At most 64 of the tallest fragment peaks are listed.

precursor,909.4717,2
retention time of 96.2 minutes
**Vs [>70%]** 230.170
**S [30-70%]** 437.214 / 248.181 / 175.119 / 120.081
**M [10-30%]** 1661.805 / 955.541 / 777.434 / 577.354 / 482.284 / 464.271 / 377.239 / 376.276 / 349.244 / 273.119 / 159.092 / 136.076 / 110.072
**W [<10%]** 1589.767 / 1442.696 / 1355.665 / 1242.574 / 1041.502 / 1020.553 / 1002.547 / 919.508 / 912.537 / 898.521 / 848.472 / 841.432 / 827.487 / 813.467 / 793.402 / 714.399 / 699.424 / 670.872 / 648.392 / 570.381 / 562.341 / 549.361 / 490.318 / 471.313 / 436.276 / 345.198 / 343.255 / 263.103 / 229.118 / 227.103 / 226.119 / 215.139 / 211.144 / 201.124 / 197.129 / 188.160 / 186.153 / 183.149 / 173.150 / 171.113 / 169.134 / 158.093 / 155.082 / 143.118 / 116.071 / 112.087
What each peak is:
m/z 175.119: y1 +R
m/z 437.214: y3 +FD
m/z 1041.502: y9
m/z 377.239: b1 +[+229.1629]-F
m/z 464.271: b2 +S
m/z 577.354: b3 +L
m/z 648.392: b4 +A
m/z 777.434: b5 +E
m/z 848.472: b6 +A
m/z 919.508: b7 +A
m/z 1020.553: b8 +T
m/z 158.093: y1-NH3
m/z 273.119: y2-NH3
m/z 1002.547: b8-H2O
m/z 349.244: a1
m/z 436.276: a2
m/z 549.361: a3
m/z 112.087: imm(R-NH3)
m/z 120.081: imm(F)
m/z 230.170: intact tag
Putative peptide: [+229.1629]-FSLAEAATVFDFDR
ID confidence: near certain
Modified residues: a TMT 6/10/11-plex tag on the N-terminus
Formula: C81[13C]4H125N18[15N]O25
Theoretical neutral mass: 1816.9199 Da
Precursor mass error: +4.9 ppm
Explained intensity: 49%
Protein match: Glutamate--tRNA ligase (gltX, Q8L1E5)
Position in protein: 290-303
Observed mass: 1816.929 Da

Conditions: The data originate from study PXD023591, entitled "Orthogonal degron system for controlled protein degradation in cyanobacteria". The sample analysed here came from Synechococcus elongatus PCC 7942 = FACHB-805. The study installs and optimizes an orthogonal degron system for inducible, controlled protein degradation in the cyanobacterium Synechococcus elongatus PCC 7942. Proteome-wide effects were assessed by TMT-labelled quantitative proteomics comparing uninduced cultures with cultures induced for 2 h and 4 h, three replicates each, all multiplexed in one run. The sample: strain: PCC 7942; method: TMT labelling, nanoLC-MS/MS Q Exactive HF-X, HCD DDA; mixed conditions: uninduced, 2 h induced, 4 h induced degron system (3 replicates each). Enzyme: trypsin.